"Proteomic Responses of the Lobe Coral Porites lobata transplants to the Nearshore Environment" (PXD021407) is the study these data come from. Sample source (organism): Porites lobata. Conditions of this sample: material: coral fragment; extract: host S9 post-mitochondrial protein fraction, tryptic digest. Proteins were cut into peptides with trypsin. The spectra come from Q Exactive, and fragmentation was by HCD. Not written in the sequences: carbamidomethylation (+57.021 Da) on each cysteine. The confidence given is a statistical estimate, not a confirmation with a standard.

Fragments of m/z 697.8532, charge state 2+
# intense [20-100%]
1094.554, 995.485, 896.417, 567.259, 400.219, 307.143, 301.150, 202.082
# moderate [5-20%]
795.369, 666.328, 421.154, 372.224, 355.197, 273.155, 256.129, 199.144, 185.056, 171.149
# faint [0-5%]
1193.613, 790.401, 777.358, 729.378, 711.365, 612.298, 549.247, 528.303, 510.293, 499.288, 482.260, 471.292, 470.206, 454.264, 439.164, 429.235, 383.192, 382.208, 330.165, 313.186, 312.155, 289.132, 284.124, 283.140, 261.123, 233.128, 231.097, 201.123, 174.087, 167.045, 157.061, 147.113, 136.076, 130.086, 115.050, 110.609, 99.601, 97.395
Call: SNVVVTEVPYCK
Estimated confidence: 99%
Calculated monoisotopic mass: 1393.6912 Da | Mass error: +0.5 ppm | Matched intensity: 94% | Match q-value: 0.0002 | Organism: Porites lobata
Annotated peaks: 202.082 -> b2; 567.259 -> y4; 301.150 -> b3; 995.485 -> y8; 896.417 -> y7; 1094.554 -> y9; 400.219 -> b4; 307.143 -> y2; 666.328 -> y5; 421.154 -> int. PYC; 273.155 -> a3; 372.224 -> a4; 795.369 -> y6; 199.144 -> int. VV; 171.149 -> int. VV-CO; 185.056 -> b2-NH3; 147.113 -> y1; 499.288 -> b5; 330.165 -> int. VTE; 470.206 -> y3; 549.247 -> y4-H2O; 383.192 -> b4-NH3; 482.260 -> b5-NH3; 312.155 -> int. VTE-H2O; 289.132 -> y2-H2O; 283.140 -> b3-H2O; 1193.613 -> y10; 429.235 -> int. VVTE; 261.123 -> int. PY; 136.076 -> immonium Y; 382.208 -> b4-H2O; 174.087 -> a2; 313.186 -> int. NVV; 130.086 -> y1-NH3; 729.378 -> b7; 711.365 -> b7-H2O; 231.097 -> int. TE; 201.123 -> int. VT; 233.128 -> int. PY-CO; 471.292 -> a5; 284.124 -> b3-NH3; 777.358 -> y6-H2O